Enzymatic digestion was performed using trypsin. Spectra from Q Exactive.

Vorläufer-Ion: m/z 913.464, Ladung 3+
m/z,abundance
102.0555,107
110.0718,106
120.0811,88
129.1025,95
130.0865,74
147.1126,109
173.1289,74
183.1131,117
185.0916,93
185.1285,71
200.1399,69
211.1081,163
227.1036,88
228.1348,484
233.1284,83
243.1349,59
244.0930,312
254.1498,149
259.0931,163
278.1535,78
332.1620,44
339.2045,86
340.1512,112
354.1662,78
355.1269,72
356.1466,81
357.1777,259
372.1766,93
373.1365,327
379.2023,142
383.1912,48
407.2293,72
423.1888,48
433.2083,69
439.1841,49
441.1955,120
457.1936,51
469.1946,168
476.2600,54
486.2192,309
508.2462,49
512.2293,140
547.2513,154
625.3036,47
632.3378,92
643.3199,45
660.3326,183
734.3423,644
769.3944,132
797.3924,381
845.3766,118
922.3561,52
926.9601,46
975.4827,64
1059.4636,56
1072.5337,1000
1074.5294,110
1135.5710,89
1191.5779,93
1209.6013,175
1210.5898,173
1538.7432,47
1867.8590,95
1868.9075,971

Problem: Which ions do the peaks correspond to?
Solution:
147.1126	y_1 +K
278.1535	y_2 +M
379.2023	y_3 +T
508.2462	y_4 +E
734.3423	y_6 +PE
975.4827	y_8 +LQ
1072.5337	y_9 +P
1209.6013	y_10 +H
769.3944	y_13²⁺ +TNI
1868.9075	y_16 +PSF
228.1348	b_2 +LN
357.1777	b_3 +E
486.2192	b_4 +E
129.1025	y_1-H2O
130.0865	y_1-NH3
845.3766	y_7-NH3
423.1888	y_7-NH3²⁺
1191.5779	y_10-H2O
211.1081	b_2-NH3
340.1512	b_3-NH3
469.1946	b_4-NH3
200.1399	a_2
185.0916	internal-PS
185.1285	internal-IA
227.1036	internal-PE
243.1349	internal-EI
244.0930	internal-NE
259.0931	internal-EE
332.1620	internal-PSF
339.2045	internal-PLQ
354.1662	internal-EEI-H2O
355.1269	internal-NEE-H2O
356.1466	internal-PEE
372.1766	internal-EEI
373.1365	internal-NEE
433.2083	internal-PSFT
457.1936	internal-PEET
476.2600	internal-HPLQ
547.2513	internal-PSFTN
660.3326	internal-PSFTNI
102.0555	imm(E)
110.0718	imm(H)
120.0811	imm(F)

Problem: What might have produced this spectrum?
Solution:
* LNEEIASLPSFTNIHPLQPEETMK 0.99

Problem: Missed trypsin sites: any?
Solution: Zero.

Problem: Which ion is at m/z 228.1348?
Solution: The m/z 228.1348 peak is b_2, meaning the first 2 residues (LN), charge 1+.